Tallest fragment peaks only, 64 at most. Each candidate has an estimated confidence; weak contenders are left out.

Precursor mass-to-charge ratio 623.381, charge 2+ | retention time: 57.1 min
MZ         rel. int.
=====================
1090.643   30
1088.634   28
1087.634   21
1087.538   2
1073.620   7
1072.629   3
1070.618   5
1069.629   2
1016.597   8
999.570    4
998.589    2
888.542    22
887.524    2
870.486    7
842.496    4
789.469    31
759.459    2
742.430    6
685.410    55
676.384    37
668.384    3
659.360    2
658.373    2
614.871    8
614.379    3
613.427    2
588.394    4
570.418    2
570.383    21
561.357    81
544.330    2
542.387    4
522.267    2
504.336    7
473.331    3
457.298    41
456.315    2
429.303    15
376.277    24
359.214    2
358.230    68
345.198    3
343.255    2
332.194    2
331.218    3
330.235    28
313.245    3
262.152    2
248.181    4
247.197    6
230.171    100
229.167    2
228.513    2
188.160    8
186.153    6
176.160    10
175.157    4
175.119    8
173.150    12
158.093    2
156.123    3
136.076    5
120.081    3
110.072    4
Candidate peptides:
* [+229.1629]-QVLGNK[+229.1629]E [toss-up]
Explained peaks: cleaved tag 230.171, a1 330.235, b1 358.230, a2 429.303, b2 457.298, a3 542.387, b3 570.383, parent-H2O++ 614.379, parent-NH3++ 614.871, y4-H2O 658.373, y4-NH3 659.360, y4 676.384, y5 789.469, y6 888.542

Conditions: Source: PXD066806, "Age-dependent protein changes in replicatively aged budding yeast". organism=Saccharomyces cerevisiae. Recorded for this sample: strain: BY4743 (diploid); material: isolated nuclei. Digestion of the proteins employed trypsin. For these measurements the instrument was Q Exactive.